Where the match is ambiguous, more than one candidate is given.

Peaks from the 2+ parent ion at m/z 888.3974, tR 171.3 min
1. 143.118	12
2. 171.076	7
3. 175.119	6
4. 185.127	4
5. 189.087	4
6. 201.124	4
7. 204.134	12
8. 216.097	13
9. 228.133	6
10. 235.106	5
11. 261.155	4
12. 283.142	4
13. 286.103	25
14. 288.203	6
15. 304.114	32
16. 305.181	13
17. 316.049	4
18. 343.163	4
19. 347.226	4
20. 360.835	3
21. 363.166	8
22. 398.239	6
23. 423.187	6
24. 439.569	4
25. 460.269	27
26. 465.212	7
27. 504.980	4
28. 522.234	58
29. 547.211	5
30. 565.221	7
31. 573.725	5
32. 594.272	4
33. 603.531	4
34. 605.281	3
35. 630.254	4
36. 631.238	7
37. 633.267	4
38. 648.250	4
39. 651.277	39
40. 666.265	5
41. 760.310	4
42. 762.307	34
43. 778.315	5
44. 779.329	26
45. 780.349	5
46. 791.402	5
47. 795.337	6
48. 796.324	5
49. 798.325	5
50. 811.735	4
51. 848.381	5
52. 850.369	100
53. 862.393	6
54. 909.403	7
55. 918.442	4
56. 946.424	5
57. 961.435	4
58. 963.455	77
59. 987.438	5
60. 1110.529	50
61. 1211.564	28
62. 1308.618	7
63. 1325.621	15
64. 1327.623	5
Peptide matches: {"TSDFNTFLAQEGC(cam)TKG": 0.99}
PTMs: carbamidomethylation on C13
Chemical formula: C75H114N20O28S
Theoretical neutral mass: 1774.7832 Da
Explained intensity: 74%
Order not shown by the fragments: T1-S2, K15-G16
Assignments: 171.076 b2-H2O, 185.127 internal-LA, 189.087 b2, 204.134 y2, 216.097 internal-NT, 286.103 b3-H2O, 304.114 b3, 305.181 y3, 363.166 internal-FNT, 465.212 y4, 522.234 y5, 547.211 b5-H2O, 565.221 b5, 633.267 y6-H2O, 651.277 y6, 666.265 b6, 762.307 y7-NH3, 779.329 y7, 795.337 b7-H2O, 796.324 b7-NH3, 850.369 y8, 909.403 b8-NH3, 946.424 y9-NH3, 963.455 y9, 1110.529 y10, 1211.564 y11, 1325.621 y12

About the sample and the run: The sample comes from Homo sapiens. Sample details: strain: U2OS; material: whole cell lysate; method: SILAC (light vs heavy arginine), Q Exactive Top10 DDA. How were the ions fragmented? By HCD.